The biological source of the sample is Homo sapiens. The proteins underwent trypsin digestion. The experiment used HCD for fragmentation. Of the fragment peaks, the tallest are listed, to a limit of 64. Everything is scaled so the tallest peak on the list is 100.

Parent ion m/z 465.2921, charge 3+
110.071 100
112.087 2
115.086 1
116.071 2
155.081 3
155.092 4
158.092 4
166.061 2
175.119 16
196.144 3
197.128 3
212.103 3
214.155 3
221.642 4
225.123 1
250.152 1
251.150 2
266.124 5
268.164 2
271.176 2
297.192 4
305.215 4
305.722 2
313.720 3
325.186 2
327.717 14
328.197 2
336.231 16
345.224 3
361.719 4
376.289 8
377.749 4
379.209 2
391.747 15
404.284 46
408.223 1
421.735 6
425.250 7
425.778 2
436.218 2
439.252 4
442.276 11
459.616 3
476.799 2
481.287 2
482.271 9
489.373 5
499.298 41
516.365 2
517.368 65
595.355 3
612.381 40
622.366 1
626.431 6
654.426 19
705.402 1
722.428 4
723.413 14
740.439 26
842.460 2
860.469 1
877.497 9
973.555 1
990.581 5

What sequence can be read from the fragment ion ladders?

Precursor neutral mass is 1392.854 Da (m/z 465.2921, charge state 3+).

From a start of water plus a proton (19.018), the y ions read from the C-terminal end:
y1 175.119: +156.101 = R
y3 345.224: +170.105 = a gap consistent with A + V, or G + L/I
y4 442.276: +97.052 = P
y5 499.298: +57.022 = G
y6 612.381: +113.083 = L/I
y7 740.439: +128.058 = Q
y8 877.497: +137.058 = H
y9 990.581: +113.084 = L/I
The whole peptide (MH+) lies 403.28 above the last y ion, matching V with the terminal +304.21

With a proton (1.007) as the starting point, the b ladder from the N-terminus reads:
b1 404.284: +403.277 = V with the terminal +304.21
b2 517.368: +113.084 = L/I
b3 654.426: +137.058 = H

That gives (+304.21)-VLHQLGP<170.105>R; these steps do not settle the rest. Mass does not tell L from I, so L stands for either.

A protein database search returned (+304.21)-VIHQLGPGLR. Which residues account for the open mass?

Gap 170.105 -> GL (170.106)
Calculated mass 1392.853 Da; observed 1392.854 Da.

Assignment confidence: very strong
Peak identities: Imm-H 110.071, b2 517.368, b1 404.284, y5 499.298, y6 612.381, y7 740.439, b3 654.426, y1 175.119, b4^2 391.747, b3^2 327.717, y7-17 723.413, y4 442.276, y5-17 482.271, y8 877.497, a1 376.289, y4-17 425.250, a3 626.431, a2 489.373, y9 990.581, int HQ 266.124, cleaved tag 305.215, y8^2 439.252, y1-17 158.092, y4^2 221.642, y3 345.224, int GP 155.081, precursor-17^3 459.616, y6-17 595.355, int GPG 212.103, int LGPG 325.186, int IHQ 379.209, b6^2 476.799, int IH 251.150, Imm-R-17 112.087, y2-17 271.176, int LGP 268.164, y3-17 328.197, y5^2 250.152, y8-17 860.469, y9-17 973.555